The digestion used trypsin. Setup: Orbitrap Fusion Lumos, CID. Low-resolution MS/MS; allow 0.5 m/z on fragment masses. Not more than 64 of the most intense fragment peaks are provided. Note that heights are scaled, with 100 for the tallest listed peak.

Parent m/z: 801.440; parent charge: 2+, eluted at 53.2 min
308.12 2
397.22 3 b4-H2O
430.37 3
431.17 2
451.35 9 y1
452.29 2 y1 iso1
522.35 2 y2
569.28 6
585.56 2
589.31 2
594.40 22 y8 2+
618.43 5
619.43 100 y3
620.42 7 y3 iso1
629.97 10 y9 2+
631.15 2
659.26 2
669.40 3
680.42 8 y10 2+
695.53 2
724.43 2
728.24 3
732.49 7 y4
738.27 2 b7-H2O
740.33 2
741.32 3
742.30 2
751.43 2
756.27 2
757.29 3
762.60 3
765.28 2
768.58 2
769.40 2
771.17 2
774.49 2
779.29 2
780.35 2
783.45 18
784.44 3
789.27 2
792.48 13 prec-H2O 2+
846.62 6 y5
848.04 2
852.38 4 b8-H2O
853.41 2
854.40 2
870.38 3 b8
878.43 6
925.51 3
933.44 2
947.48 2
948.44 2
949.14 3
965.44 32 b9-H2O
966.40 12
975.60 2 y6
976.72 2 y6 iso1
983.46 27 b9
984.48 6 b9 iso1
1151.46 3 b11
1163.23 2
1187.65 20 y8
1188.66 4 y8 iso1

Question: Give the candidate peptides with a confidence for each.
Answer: ELTAPDENIPAK(tmtpro)
Confidence: 99%

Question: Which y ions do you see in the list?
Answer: y1, y2, y3, y4, y5, y6, y8, y9 and y10.